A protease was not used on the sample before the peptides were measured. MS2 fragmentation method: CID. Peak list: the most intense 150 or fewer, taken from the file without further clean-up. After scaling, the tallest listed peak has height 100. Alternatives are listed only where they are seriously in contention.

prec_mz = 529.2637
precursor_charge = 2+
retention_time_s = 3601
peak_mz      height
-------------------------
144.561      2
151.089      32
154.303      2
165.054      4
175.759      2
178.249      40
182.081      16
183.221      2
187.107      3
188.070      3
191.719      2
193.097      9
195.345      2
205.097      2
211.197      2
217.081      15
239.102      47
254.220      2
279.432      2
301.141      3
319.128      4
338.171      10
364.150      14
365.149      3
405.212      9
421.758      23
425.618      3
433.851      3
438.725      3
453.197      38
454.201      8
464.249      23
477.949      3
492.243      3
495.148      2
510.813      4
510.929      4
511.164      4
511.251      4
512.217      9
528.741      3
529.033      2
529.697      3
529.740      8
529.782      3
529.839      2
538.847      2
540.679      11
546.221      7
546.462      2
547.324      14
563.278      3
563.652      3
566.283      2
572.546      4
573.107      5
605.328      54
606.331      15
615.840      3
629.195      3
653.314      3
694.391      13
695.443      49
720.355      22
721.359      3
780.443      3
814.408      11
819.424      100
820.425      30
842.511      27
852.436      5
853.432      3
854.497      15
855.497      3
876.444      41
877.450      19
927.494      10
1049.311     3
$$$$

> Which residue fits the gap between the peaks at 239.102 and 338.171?
The peaks are 99.069 apart, matching valine (V) with residue mass 99.068.

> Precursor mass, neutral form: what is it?
The calculation (m/z − 1.00728) × 2 returns 1056.513 Da.

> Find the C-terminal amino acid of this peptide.
Tyrosine, Y.

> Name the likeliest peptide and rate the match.
KEFSIDVGY (99%)

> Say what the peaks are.
182.081 → y1
239.102 → y2
338.171 → y3
405.212 → b3
438.725 → b8^2+
453.197 → y4
454.201 → y4 13C
464.249 → a4
492.243 → b4
566.283 → y5
605.328 → b5
606.331 → b5 13C
653.314 → y6
720.355 → b6
721.359 → b6 13C
819.424 → b7
820.425 → b7 13C
876.444 → b8
877.450 → b8 13C
Probably mixed in: SEFPKPQIL/2 at m/z 529.80, with b2 217.081, b3 364.150, y6 695.443, b7 814.408, y7 842.511, b8 927.494